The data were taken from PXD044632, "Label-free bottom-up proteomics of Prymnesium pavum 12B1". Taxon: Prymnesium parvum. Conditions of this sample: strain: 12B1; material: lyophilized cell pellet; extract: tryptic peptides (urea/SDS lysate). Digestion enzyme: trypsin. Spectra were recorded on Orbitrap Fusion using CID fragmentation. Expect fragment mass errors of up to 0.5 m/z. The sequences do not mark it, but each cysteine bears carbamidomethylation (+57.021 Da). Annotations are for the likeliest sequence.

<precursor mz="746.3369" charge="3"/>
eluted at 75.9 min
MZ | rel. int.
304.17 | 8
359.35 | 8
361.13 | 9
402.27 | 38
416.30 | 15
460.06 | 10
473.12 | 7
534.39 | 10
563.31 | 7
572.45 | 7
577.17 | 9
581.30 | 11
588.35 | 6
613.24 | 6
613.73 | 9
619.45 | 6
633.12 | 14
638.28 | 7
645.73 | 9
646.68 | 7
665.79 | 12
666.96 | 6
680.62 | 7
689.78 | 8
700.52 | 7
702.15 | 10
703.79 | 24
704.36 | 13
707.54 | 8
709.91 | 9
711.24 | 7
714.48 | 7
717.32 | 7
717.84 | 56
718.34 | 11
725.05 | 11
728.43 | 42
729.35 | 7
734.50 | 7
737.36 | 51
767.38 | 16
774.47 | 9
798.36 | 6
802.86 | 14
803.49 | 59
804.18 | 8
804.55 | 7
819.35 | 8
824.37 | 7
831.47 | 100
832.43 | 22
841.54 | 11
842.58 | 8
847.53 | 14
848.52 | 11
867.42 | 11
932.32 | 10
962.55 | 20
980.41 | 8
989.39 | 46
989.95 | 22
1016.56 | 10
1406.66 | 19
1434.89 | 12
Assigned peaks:
534.39 y4
734.50 y6 +SI
831.47 y7 +P
416.30 y7²⁺
962.55 y8 +M
645.73 y11²⁺ +PCA
709.91 y12²⁺ +K
767.38 y13²⁺ +D
802.86 y14²⁺ +A
867.42 y15²⁺ +E
932.32 y16²⁺ +E
989.39 y17²⁺ +D
633.12 b5
704.36 b6 +A
819.35 b7 +D
638.28 b11²⁺
1406.66 b12 +M
703.79 b12²⁺
304.17 y2-H2O
717.32 y6-NH3
588.35 y10-H2O²⁺
832.43 y7 M+1
Plausible peptides: {"VCDEEADKPCAMPSIVLM[Oxidation]R": "secure, 99%"}
Chemical formula: C91H153N25O32S4 | Intensity explained: 41% | Bond coverage: 11 of 18 | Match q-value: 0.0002 | Protein's organism: Prymnesium parvum | Order taken from the database: V1-C2, P9-A11, S14-I15, V16-R19